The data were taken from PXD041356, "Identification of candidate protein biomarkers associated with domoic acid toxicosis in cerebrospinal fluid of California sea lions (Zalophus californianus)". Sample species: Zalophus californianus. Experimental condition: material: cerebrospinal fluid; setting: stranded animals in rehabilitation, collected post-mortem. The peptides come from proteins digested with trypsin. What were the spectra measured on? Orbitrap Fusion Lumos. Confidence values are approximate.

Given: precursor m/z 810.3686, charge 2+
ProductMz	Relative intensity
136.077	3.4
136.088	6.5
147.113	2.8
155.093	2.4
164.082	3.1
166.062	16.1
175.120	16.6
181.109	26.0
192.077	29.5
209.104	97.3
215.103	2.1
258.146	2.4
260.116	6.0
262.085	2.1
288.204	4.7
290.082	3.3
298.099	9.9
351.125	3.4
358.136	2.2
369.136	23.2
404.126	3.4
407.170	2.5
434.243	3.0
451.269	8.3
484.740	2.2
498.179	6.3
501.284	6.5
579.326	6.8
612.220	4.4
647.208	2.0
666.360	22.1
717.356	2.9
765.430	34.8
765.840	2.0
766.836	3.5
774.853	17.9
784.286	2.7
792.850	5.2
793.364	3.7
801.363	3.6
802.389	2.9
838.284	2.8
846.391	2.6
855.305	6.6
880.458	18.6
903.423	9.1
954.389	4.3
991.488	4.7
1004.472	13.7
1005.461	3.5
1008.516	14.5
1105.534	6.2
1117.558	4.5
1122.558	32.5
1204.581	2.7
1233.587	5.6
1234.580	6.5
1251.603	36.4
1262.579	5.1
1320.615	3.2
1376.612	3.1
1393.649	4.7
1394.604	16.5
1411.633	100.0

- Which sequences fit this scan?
  AHC(cam)ENQDVSQYIR
Match confidence: secure

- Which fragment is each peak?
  [(136.08, "imm Y"), (175.12, "y(1)"), (181.11, "a(2)"), (209.10, "b(2)"), (215.10, "int. DV"), (262.09, "int. C(cam)E-CO"), (288.20, "y(2)"), (290.08, "int. C(cam)E"), (298.10, "int. HC(cam)"), (351.13, "b(3)-H2O"), (358.14, "int. NQD"), (369.14, "b(3)"), (404.13, "int. C(cam)EN"), (434.24, "y(3)-NH3"), (451.27, "y(3)"), (498.18, "b(4)"), (579.33, "y(4)"), (612.22, "b(5)"), (666.36, "y(5)"), (765.43, "y(6)"), (765.84, "y(12)-H2O 2+"), (774.85, "y(12) 2+"), (801.36, "prec-H2O 2+"), (838.28, "b(7)-NH3"), (855.31, "b(7)"), (880.46, "y(7)"), (991.49, "y(8)-NH3"), (1008.52, "y(8)"), (1105.53, "y(9)-NH3"), (1122.56, "y(9)"), (1233.59, "y(10)-H2O"), (1234.58, "y(10)-NH3"), (1251.60, "y(10)"), (1394.60, "y(11)-NH3"), (1411.63, "y(11)")]